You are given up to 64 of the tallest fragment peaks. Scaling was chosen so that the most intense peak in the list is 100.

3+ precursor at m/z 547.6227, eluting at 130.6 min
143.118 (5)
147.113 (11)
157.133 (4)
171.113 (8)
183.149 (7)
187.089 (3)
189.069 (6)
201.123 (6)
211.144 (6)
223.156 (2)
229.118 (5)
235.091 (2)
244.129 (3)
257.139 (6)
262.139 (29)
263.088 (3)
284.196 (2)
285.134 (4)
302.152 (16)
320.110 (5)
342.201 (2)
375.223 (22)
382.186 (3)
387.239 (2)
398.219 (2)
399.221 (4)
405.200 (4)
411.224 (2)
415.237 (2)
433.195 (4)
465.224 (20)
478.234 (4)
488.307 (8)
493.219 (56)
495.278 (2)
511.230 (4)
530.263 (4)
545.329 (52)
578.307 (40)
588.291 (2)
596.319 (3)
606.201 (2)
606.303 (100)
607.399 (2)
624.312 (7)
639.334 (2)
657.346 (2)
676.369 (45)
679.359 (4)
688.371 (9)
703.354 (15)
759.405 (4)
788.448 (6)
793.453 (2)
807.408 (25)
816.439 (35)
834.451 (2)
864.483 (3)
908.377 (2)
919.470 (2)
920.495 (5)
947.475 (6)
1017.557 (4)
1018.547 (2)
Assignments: 147.11 -> y1, 262.14 -> y2, 375.22 -> y3, 488.31 -> y4, 545.33 -> y5, 676.37 -> y6, 807.41 -> y7, 920.50 -> y8, 511.23 -> b4, 624.31 -> b5, 834.45 -> b7, 244.13 -> y2-H2O, 493.22 -> b4-H2O, 606.30 -> b5-H2O, 703.35 -> b6-H2O, 816.44 -> b7-H2O, 947.48 -> b8-H2O, 596.32 -> a5, 143.12 -> int(GL-CO), 171.11 -> int(GL), 183.15 -> int(IP-CO), 189.07 -> int(MG), 201.12 -> int(LD-CO), 211.14 -> int(IP), 229.12 -> int(LD), 235.09 -> int(MM-CO), 257.14 -> int(FH-CO), 263.09 -> int(MM), 284.20 -> int(GLL), 285.13 -> int(FH), 302.15 -> int(MGL), 320.11 -> int(MMG), 342.20 -> int(LLD), 382.19 -> int(PFH), 398.22 -> int(FHI), 399.22 -> int(GLLD), 415.24 -> int(MGLL), 433.20 -> int(LMMG)
Best hit: EPFHIPLMMGLLDK
Reliability: 0.99
Competing matches: none
PTMs: none | Monoisotopic mass: 1639.8466 Da | Explained intensity: 80% | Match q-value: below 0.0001 | Observed mass: 1639.846 Da | Order not shown by the fragments: E1-H4

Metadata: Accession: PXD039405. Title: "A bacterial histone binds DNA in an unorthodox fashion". Sample conditions: organism: Bdellovibrio bacteriovorus; material: cells; extract: whole cell extract; method: Q Exactive, HCD, 120 min gradient. Proteins were cut into peptides with trypsin. Dissociation method: HCD.